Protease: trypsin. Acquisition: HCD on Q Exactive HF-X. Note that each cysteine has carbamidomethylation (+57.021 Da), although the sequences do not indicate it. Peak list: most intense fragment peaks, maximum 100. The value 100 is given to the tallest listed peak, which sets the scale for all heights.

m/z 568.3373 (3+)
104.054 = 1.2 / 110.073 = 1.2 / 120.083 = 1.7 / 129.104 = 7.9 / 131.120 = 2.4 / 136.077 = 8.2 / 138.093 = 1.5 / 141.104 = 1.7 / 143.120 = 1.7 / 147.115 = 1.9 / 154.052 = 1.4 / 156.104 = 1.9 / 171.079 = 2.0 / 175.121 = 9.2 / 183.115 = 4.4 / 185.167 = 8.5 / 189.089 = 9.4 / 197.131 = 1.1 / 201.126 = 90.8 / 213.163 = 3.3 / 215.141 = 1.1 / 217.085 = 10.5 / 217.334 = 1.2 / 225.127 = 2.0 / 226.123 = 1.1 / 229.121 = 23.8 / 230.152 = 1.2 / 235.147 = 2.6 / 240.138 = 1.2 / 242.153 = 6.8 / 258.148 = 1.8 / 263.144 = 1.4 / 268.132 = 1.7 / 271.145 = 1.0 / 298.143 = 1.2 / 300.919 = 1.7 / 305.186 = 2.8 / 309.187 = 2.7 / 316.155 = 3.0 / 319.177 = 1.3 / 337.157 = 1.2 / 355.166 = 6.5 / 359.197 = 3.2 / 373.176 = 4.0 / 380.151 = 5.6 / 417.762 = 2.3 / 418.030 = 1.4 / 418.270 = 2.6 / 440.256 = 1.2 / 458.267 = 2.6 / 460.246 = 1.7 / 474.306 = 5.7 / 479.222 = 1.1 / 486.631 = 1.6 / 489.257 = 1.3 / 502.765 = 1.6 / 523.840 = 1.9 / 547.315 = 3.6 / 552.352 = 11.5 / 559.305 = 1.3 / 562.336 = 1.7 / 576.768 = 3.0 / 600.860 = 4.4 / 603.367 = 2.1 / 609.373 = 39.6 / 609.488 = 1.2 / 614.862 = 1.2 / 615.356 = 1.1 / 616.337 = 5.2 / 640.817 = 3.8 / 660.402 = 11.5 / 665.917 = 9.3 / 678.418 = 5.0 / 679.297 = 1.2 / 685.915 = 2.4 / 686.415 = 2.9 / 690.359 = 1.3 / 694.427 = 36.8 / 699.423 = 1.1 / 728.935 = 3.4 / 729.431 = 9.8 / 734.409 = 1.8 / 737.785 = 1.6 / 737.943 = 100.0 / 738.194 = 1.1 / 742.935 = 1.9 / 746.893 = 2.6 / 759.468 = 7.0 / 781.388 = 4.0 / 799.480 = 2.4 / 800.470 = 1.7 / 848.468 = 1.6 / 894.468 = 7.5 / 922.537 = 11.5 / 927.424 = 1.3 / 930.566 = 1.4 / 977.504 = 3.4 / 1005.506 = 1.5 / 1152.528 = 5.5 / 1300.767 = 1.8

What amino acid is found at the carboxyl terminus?
Arginine (R).

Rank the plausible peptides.
DLSGINGVIRPGIVHR
Reliability: 99%

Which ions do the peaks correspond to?
175.121 (y1); 678.418 (y6); 417.762 (y7²⁺); 474.306 (y8²⁺); 523.840 (y9²⁺); 552.352 (y10²⁺); 609.373 (y11²⁺); 665.917 (y12²⁺); 694.427 (y13²⁺); 737.943 (y14²⁺); 229.121 (b2); 316.155 (b3); 373.176 (b4); 600.860 (y11-NH3²⁺); 685.915 (y13-NH3²⁺); 728.935 (y14-H2O²⁺); 729.431 (y14-NH3²⁺); 298.143 (b3-H2O); 355.166 (b4-H2O); 201.126 (a2); 562.336 (prec-H2O³⁺); 185.167 (internal-VI-CO); 213.163 (internal-VI); 240.138 (internal-LSG-H2O); 258.148 (internal-LSG); 271.145 (internal-NGV); 110.073 (imm. H); 686.415 (y13-NH3²⁺+i)